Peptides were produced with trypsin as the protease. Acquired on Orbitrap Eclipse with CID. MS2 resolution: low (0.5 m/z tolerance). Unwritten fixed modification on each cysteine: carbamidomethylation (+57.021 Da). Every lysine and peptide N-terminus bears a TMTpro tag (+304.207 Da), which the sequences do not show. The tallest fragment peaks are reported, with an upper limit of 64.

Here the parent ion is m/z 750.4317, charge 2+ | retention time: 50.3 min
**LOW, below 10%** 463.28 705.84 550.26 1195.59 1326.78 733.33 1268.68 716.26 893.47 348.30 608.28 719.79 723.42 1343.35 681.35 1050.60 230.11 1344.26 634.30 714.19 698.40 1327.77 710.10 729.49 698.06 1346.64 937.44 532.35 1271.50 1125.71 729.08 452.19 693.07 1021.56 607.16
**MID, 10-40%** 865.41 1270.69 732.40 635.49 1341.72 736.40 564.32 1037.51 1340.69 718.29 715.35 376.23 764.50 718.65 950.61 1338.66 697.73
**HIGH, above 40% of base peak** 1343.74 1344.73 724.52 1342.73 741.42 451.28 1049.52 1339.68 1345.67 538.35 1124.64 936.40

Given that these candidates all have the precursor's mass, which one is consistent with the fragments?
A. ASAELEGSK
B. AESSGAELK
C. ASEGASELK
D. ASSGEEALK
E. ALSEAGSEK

Option D. Matched b and y fragment ions: 8 for A, 9 for B, 9 for C, 16 for D and 6 for E.

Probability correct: 0.99
Matched peaks:
ion	m/z
a1	348.30
b1	376.23
y1	451.28
y1 isotope	452.19
b2	463.28
b3-H2O	532.35
b3	550.26
y2	564.32
y3	635.49
b5-H2O	718.29
b5	736.40
precursor-H2O²⁺	741.42
y4	764.50
b6	865.41
y5	893.47
b7	936.40
b7 isotope	937.44
y6	950.61
a8	1021.56
y7	1037.51
b8	1049.52
b8 isotope	1050.60
y8	1124.64
y8 isotope	1125.71